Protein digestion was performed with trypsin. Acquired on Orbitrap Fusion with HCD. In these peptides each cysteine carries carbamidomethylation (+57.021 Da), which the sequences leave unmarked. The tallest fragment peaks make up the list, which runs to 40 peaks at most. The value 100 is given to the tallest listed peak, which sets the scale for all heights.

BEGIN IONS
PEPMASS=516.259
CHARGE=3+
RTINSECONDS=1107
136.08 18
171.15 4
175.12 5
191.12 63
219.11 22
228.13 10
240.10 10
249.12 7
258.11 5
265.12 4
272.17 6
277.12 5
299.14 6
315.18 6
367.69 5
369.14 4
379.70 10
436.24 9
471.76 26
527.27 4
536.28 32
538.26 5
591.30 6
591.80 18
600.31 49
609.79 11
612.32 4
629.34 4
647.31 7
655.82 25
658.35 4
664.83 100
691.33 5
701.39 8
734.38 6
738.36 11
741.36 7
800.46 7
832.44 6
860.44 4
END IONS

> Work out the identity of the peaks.
175.12	y1 +R
272.17	y2 +P
629.34	y5 +SNR
315.18	y5++
379.70	y6++ +E
436.24	y7++ +I
471.76	y8++ +A
536.28	y9++ +E
600.31	y10++ +Q
664.83	y11++ +E
738.36	y12++ +F
219.11	b2 +AF
612.32	y5-NH3
741.36	y6-NH3
527.27	y9-H2O++
591.30	y10-H2O++
591.80	y10-NH3++
655.82	y11-H2O++
191.12	a2
240.10	int EQ-H2O
249.12	int FE-CO
258.11	int EQ
277.12	int FE

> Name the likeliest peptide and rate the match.
AFEQEAIESNRPR (prob. 99%)

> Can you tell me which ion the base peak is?
Ion y11++ is the peak at m/z 664.83: the last 11 residues (EQEAIESNRPR), charge 2+.